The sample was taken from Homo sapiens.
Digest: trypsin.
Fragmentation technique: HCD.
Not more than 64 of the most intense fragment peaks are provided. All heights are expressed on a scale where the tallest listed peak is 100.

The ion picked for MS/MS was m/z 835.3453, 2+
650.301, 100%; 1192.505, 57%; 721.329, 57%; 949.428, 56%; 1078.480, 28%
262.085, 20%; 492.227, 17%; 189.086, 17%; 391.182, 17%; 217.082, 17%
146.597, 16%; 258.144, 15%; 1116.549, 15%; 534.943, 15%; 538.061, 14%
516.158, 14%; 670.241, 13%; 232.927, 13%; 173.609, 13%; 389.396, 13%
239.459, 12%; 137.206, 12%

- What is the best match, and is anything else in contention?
  SETC(cam)NEDLAGTTDEK (confidence 0.99)

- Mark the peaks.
  a2 (189.086); b2 (217.082); y2-H2O (258.144); int(TC(cam)) (262.085); y3 (391.182); y4 (492.227); y6 (650.301); y7 (721.329); y9 (949.428); y10 (1078.480); y11 (1192.505)

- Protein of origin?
  ETS-related transcription factor Elf-2 (ELF2, Q15723), residues 304 to 318.